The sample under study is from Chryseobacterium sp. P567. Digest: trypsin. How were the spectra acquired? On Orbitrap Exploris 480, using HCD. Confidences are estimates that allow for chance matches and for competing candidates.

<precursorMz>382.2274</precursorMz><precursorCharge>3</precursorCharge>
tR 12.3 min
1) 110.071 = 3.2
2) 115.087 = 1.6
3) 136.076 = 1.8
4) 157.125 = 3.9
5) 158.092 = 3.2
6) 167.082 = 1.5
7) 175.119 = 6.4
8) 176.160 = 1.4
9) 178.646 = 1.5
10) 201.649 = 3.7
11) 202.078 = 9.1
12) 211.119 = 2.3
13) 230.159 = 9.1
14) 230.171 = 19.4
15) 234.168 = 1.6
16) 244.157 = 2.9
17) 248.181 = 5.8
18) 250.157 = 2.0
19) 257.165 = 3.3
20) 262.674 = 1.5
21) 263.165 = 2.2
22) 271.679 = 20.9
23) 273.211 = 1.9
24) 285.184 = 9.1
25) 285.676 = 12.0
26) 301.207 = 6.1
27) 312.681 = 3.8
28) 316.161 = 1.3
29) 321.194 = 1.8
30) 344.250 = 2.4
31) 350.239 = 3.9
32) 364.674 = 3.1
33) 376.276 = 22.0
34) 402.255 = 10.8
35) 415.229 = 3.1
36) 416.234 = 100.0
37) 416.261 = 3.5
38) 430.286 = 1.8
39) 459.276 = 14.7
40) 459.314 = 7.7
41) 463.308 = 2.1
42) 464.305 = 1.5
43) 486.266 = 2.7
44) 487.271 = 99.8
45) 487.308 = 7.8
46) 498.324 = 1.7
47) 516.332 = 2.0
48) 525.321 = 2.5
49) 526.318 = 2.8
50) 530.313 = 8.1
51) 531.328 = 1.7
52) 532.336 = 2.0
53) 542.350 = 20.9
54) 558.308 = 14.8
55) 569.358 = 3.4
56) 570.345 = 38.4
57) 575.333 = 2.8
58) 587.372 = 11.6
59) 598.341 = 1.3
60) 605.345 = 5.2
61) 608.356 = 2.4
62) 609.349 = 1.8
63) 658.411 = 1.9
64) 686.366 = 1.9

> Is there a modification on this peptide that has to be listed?
Yes. To report: a TMT 6/10/11-plex tag on the N-terminus, dehydration on T6 and a TMT 6/10/11-plex tag on K7.

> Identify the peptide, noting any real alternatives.
- (tmt)-ADAAQT(-h2o)K(tmt)	probable, 90%

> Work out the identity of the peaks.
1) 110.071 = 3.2 [unassigned]
2) 115.087 = 1.6 [unassigned]
3) 136.076 = 1.8 [unassigned]
4) 157.125 = 3.9 [unassigned]
5) 158.092 = 3.2 [unassigned]
6) 167.082 = 1.5 [unassigned]
7) 175.119 = 6.4 [unassigned]
8) 176.160 = 1.4 [unassigned]
9) 178.646 = 1.5 [unassigned]
10) 201.649 = 3.7 [unassigned]
11) 202.078 = 9.1 [unassigned]
12) 211.119 = 2.3 [unassigned]
13) 230.159 = 9.1 [y2^2+]
14) 230.171 = 19.4 [whole tag]
15) 234.168 = 1.6 [unassigned]
16) 244.157 = 2.9 [unassigned]
17) 248.181 = 5.8 [unassigned]
18) 250.157 = 2.0 [unassigned]
19) 257.165 = 3.3 [unassigned]
20) 262.674 = 1.5 [unassigned]
21) 263.165 = 2.2 [unassigned]
22) 271.679 = 20.9 [unassigned]
23) 273.211 = 1.9 [a1]
24) 285.184 = 9.1 [y3-H2O^2+]
25) 285.676 = 12.0 [y3-NH3^2+]
26) 301.207 = 6.1 [b1]
27) 312.681 = 3.8 [unassigned]
28) 316.161 = 1.3 [unassigned]
29) 321.194 = 1.8 [y4-NH3^2+]
30) 344.250 = 2.4 [unassigned]
31) 350.239 = 3.9 [unassigned]
32) 364.674 = 3.1 [unassigned]
33) 376.276 = 22.0 [y1]
34) 402.255 = 10.8 [unassigned]
35) 415.229 = 3.1 [unassigned]
36) 416.234 = 100.0 [b2]
37) 416.261 = 3.5 [unassigned]
38) 430.286 = 1.8 [unassigned]
39) 459.276 = 14.7 [a3]
40) 459.314 = 7.7 [y2]
41) 463.308 = 2.1 [unassigned]
42) 464.305 = 1.5 [unassigned]
43) 486.266 = 2.7 [unassigned]
44) 487.271 = 99.8 [b3]
45) 487.308 = 7.8 [unassigned]
46) 498.324 = 1.7 [unassigned]
47) 516.332 = 2.0 [unassigned]
48) 525.321 = 2.5 [unassigned]
49) 526.318 = 2.8 [unassigned]
50) 530.313 = 8.1 [a4]
51) 531.328 = 1.7 [unassigned]
52) 532.336 = 2.0 [unassigned]
53) 542.350 = 20.9 [unassigned]
54) 558.308 = 14.8 [b4]
55) 569.358 = 3.4 [y3-H2O]
56) 570.345 = 38.4 [y3-NH3]
57) 575.333 = 2.8 [unassigned]
58) 587.372 = 11.6 [y3]
59) 598.341 = 1.3 [unassigned]
60) 605.345 = 5.2 [unassigned]
61) 608.356 = 2.4 [unassigned]
62) 609.349 = 1.8 [unassigned]
63) 658.411 = 1.9 [y4]
64) 686.366 = 1.9 [b5]

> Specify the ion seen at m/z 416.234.
m/z 416.234 corresponds to b2, i.e. the first 2 residues (AD), charge 1+.

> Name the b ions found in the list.
b1, b2, b3, b4 and b5.